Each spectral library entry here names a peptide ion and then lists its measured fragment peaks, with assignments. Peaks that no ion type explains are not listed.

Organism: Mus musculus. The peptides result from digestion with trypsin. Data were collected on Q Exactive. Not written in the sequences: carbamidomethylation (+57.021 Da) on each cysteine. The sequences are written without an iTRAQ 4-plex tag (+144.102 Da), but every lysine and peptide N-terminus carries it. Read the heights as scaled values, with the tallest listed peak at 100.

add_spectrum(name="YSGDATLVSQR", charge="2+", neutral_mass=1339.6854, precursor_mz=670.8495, mass_to_charge=[136.076,145.108,158.092,175.119,216.097,280.178,286.151,303.177,308.172,373.184,390.208,489.278,567.253,602.362,638.291,661.848,703.412,721.328,739.338,774.447,834.410,852.421,889.476,946.496,1015.517,1033.527], relInt=[8,56,12,62,11,14,8,9,22,12,14,11,39,9,17,7,15,17,22,94,9,11,8,23,8,100], assignment=["Imm-Y","intact tag","y1-NH3","y1","SQ internal","a1","y2-NH3","y2","b1","y3-NH3","y3","y4","b4","y5","b5","parent-H2O++","y6","b6-H2O","b6","y7","b7-H2O","b7","y8","y9","y10-H2O","y10"])
How sure: 0.99

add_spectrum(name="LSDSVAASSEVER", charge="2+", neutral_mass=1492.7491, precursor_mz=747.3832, mass_to_charge=[145.109,158.092,175.119,230.198,258.193,345.225,403.229,460.252,529.273,547.285,706.337,717.390,777.371,848.410,1034.511,1236.569], relInt=[56,12,66,11,13,18,12,100,13,18,8,10,10,27,35,26], assignment=["intact tag","y1-NH3","y1","a1","b1","b2","y3","b3","b4-H2O","b4","y6","b6","y7","y8","y10","y12"])
How sure: 0.99

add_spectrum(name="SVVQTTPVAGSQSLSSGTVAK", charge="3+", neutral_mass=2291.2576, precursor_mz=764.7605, mass_to_charge=[145.108,169.133,197.128,216.098,232.141,291.214,331.209,362.252,430.277,461.321,558.338,619.390,641.377,659.386,706.423,742.423,760.431,775.444,793.453,993.567], relInt=[49,28,23,22,28,100,35,76,54,24,54,29,34,20,43,50,64,22,61,27], assignment=["intact tag","PV-CO internal","PV internal","SQ internal","b1","y1","b2","y2","b3","y3","b4","y5","b5-H2O","b5","y6","b6-H2O","b6","y7-H2O","y7","y9"])
How sure: 0.99

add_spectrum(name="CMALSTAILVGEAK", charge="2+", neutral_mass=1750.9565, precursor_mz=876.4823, mass_to_charge=[145.108,277.145,291.214,305.140,362.252,373.206,408.185,436.180,473.284,479.222,491.295,507.217,548.316,592.308,620.302,647.385,689.322,707.334,760.469,790.370,808.383,861.408,873.554,879.418,944.592,992.501,1132.669], relInt=[29,33,59,58,65,10,12,44,8,17,13,100,73,14,39,34,16,12,27,18,7,22,12,15,10,10,13], assignment=["intact tag","a1","y1","b1","y2","ALST internal","a2","b2","y3-H2O","a3","y3","b3","y4","a4","b4","y5","b5-H2O","b5","y6","b6-H2O","b6","b7-H2O","y7","b7","y8","b8","y10"])
How sure: 0.99